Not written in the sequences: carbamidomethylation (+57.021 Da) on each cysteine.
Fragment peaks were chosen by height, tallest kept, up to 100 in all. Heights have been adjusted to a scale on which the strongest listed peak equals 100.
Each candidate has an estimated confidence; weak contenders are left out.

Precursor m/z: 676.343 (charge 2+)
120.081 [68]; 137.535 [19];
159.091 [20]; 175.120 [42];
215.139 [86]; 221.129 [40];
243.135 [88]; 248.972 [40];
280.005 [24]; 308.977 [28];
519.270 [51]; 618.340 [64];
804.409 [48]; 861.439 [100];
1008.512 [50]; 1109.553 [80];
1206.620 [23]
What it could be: {"IETFGWVWSAR": "near certain"}
Molecular formula: C65H90N16O16; Bond coverage: 7 of 10; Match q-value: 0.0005; Protein's organism: Anncaliia algerae; Residues whose order the peaks leave open: I1-E2, W8-A10
Peak labels: {"y7": 861.439, "b2": 243.135, "a2": 215.139, "y9": 1109.553, "F immonium": 120.081, "y5": 618.340, "y4": 519.270, "y8": 1008.512, "y6": 804.409, "y1": 175.120, "W immonium": 159.091}

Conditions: Organism: Anncaliia algerae. The sample: material: purified polar tubes from germinated spores; extract: sequential extract: 2.5% SDS, then 2.5% SDS with 100 mM DTT. The digesting enzyme was trypsin. Data were collected with HCD fragmentation on Q Exactive HF.